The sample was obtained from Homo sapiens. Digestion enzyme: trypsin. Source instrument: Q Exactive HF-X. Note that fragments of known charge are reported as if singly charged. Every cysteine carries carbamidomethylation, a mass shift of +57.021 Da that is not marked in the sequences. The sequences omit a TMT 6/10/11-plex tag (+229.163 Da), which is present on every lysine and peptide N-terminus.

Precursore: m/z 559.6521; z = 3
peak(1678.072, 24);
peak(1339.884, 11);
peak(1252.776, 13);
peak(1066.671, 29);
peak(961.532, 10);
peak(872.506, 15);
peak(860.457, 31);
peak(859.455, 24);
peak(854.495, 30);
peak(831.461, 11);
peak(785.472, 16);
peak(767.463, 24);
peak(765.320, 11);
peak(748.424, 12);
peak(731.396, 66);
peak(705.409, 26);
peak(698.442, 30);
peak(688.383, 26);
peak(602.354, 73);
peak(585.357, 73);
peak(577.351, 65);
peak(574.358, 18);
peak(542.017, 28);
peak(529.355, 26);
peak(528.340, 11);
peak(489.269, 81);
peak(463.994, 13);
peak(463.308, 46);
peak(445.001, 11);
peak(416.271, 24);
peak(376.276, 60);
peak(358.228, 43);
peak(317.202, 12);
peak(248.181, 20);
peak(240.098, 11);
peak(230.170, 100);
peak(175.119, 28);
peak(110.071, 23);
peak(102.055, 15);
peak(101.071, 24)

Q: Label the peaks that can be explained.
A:
101.071 imm(Q)
102.055 imm(E)
230.170 cleaved tag
358.228 b1
376.276 y1
463.308 y2
489.269 b2
574.358 a3
577.351 y3
602.354 b3
688.383 y4-NH3
705.409 y4
731.396 b4
831.461 a5
859.455 b5

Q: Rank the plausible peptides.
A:
1) QMIEQLQNSK: confident

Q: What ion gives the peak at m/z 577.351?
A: The peak at m/z 577.351 is the ion y3, which here means the last 3 residues (NSK), charge 1+.

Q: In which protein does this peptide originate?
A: Tuftelin (TUFT1, Q9NNX1), residues 304 to 313.

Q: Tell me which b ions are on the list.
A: b1, b2, b3, b4 and b5.